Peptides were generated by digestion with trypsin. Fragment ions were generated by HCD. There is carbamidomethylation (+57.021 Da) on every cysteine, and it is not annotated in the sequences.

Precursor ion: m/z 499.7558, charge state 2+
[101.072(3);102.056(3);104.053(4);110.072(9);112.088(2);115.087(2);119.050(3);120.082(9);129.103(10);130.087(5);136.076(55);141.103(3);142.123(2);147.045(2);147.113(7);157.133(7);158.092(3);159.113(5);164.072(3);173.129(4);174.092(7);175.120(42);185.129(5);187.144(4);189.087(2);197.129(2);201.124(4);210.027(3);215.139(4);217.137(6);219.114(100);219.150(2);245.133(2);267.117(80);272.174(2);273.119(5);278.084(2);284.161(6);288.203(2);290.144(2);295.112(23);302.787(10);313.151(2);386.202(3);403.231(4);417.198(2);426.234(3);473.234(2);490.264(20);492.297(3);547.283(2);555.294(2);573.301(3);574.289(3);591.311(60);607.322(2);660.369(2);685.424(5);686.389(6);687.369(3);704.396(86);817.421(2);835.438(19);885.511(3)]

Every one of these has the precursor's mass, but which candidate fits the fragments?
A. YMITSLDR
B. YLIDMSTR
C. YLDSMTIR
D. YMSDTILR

The answer is A.

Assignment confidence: 0.99
Peak annotations:
| m/z | ion |
|---|---|
| 104.05 | immonium M |
| 112.09 | immonium R-NH3 |
| 136.08 | immonium Y |
| 158.09 | y1-NH3 |
| 173.13 | SL-CO internal |
| 175.12 | y1 |
| 187.14 | IT-CO internal |
| 189.09 | TS internal |
| 197.13 | IT-H2O internal |
| 201.12 | SL internal |
| 215.14 | IT internal |
| 217.14 | MI-CO internal |
| 245.13 | MI internal |
| 267.12 | a2 |
| 273.12 | y2-NH3 |
| 290.14 | y2 |
| 295.11 | b2 |
| 386.20 | y3-NH3 |
| 403.23 | y3 |
| 417.20 | TSLD internal |
| 473.23 | y4-NH3 |
| 490.26 | y4 |
| 573.30 | y5-H2O |
| 574.29 | y5-NH3 |
| 591.31 | y5 |
| 686.39 | y6-H2O |
| 687.37 | y6-NH3 |
| 704.40 | y6 |
| 817.42 | y7-H2O |
| 835.44 | y7 |